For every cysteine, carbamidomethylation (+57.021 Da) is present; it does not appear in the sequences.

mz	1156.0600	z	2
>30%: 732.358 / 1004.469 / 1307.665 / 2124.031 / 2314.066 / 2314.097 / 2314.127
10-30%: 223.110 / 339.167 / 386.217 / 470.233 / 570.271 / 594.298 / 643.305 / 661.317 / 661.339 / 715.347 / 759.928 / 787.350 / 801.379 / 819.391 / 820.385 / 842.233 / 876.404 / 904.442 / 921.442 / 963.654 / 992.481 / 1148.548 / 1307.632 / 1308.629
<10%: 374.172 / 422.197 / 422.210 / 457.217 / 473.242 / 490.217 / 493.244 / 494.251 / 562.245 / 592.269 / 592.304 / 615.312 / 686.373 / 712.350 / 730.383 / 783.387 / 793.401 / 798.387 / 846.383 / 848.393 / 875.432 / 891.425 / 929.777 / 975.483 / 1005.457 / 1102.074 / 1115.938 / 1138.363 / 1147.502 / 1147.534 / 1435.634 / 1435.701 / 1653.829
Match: TSPEFVASGQPFAAQGSGVAM(+15.99)QK
ID confidence: 99%
Formula: C100H155N27O34S
Precursor error: +4.5 ppm
Intensity explained: 30%
Cleavages seen: 12 of 22
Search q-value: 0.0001
From protein: Cystine-binding protein (CCNA_01508, A0A0H3C890)
Residues: 204-226
Organism: Caulobacter vibrioides
Measured neutral mass: 2310.105 Da
Fragment annotation:
m/z 374.172: internal-PEF
m/z 422.210: y3
m/z 473.242: internal-PEFV
m/z 493.244: y4
m/z 562.245: b5
m/z 592.304: y5
m/z 643.305: b6-H2O
m/z 661.317: b6
m/z 732.358: b7
m/z 793.401: y8
m/z 801.379: b8-H2O
m/z 819.391: b8
m/z 875.432: y18^2
m/z 876.404: b9
m/z 921.442: y9
m/z 992.481: y10
m/z 1004.469: b10
m/z 1147.534: parent-NH3^2
m/z 1307.632: y13
m/z 1308.629: y13 13C
m/z 1435.701: y14

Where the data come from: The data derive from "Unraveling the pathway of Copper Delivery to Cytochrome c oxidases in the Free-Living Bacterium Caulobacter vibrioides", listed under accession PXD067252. The biological source of the sample is Caulobacter vibrioides NA1000. Recorded for this sample: strain: NA1000; material: whole cells. For digestion, trypsin was used. The spectra were recorded on timsTOF Pro.